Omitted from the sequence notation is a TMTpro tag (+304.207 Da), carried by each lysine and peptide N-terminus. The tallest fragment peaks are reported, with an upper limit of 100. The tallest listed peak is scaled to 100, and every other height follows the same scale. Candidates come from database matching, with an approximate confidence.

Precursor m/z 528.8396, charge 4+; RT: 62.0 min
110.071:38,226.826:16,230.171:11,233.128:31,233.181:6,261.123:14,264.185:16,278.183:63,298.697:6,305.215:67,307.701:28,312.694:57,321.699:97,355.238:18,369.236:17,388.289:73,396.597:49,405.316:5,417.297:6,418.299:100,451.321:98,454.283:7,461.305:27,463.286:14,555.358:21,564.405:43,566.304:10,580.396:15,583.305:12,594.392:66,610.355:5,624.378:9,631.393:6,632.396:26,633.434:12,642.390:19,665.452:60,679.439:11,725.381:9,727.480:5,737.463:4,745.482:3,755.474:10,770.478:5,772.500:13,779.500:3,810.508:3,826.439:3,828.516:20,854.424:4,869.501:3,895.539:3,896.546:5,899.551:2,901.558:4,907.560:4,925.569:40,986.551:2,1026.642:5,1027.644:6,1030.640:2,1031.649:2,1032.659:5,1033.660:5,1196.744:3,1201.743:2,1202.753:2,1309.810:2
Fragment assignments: y1 +K = 451.321, y2 +L = 564.405, y3 +T = 665.452, y4 +Y = 828.516, y5 +P = 925.569, y5(2+) = 463.286, y6(2+) +K = 679.439, y8(2+) +SL = 779.500, b1 +L = 418.299, b2 +H = 555.358, b2(2+) = 278.183, b3 +S = 642.390, b3(2+) = 321.699, b4 +L = 755.474, b5(2+) +K = 594.392, b5(3+) = 396.597, y4-18 = 810.508, y5-18 = 907.560, y5-18(2+) = 454.283, b3-18 = 624.378, b3-18(2+) = 312.694, b4-18 = 737.463, b4-18(2+) = 369.236, a4 = 727.480, PY-28 internal = 233.128, PY internal = 261.123, H immonium = 110.071, tag ion = 305.215
Possible sequences:
- LHSLKPYTLK | high
Elemental formula: C81[13C]21H169N17[15N]6O23; Theoretical neutral mass: 2111.3288 Da; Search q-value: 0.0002

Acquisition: The digesting enzyme was trypsin. Note that the instrument was Orbitrap Fusion Lumos.